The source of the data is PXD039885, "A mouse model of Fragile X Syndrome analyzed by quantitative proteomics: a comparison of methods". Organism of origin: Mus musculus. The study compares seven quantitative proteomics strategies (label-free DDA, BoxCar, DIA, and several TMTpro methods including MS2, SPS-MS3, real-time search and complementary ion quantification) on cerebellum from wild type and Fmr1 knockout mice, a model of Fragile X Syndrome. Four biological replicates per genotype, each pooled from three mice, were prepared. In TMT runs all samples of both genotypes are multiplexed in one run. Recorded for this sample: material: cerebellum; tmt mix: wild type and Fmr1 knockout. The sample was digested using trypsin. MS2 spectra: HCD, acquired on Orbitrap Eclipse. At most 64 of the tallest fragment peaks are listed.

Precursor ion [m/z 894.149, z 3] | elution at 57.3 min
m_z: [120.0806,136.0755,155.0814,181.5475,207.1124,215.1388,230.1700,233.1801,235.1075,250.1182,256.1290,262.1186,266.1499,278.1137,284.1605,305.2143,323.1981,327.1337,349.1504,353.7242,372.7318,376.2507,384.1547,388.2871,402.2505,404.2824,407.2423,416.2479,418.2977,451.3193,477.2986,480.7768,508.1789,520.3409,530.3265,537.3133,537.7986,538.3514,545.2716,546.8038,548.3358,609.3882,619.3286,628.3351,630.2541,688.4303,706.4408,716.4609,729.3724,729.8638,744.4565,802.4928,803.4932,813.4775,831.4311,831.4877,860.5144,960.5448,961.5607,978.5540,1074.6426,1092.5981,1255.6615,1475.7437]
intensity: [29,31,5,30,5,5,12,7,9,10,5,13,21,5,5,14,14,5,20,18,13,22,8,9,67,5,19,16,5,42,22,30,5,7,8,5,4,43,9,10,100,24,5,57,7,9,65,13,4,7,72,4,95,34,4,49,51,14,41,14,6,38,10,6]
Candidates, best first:
1) [TMTpro]-ATAPVSFNYYGMITGPPASK[TMTpro] (0.99)
Elemental formula: C111[13C]14H192N24[15N]4O34S | Calculated mass: 2679.4228 Da | Matched intensity: 80% | Cleavages seen: 17 of 19 | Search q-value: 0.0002 | Source protein: BRO1 domain-containing protein BROX (Brox, Q8K2Q7) | Organism: Mus musculus | Measured neutral mass: 2679.425 Da | Order not fixed by the main ion series: P4-V5, Y10-G11
Fragment assignments: Imm-F 120.0806; Imm-Y 136.0755; internal GP 155.0814; internal SF-CO 207.1124; internal IT 215.1388; internal SF 235.1075; internal NY-CO 250.1182; internal TGP 256.1290; internal FN 262.1186; internal PPA 266.1499; internal NY 278.1137; internal PVS 284.1605; tag ion 305.2143; internal YY 327.1337; internal SFN 349.1504; y4^2 353.7242; b1 376.2507; internal YYG 384.1547; y5^2 402.2505; y1 451.3193; b2 477.2986; a3 520.3409; b3-H2O 530.3265; y2 538.3514; internal PVSFN 545.2716; b3 548.3358; y3 609.3882; y4-H2O 688.4303; y4 706.4408; a5 716.4609; b5 744.4565; y5 803.4932; b6-H2O 813.4775; b6 831.4877; y6 860.5144; b7-H2O 960.5448; y7 961.5607; b7 978.5540; y8 1074.6426; b8 1092.5981; b9 1255.6615; b11 1475.7437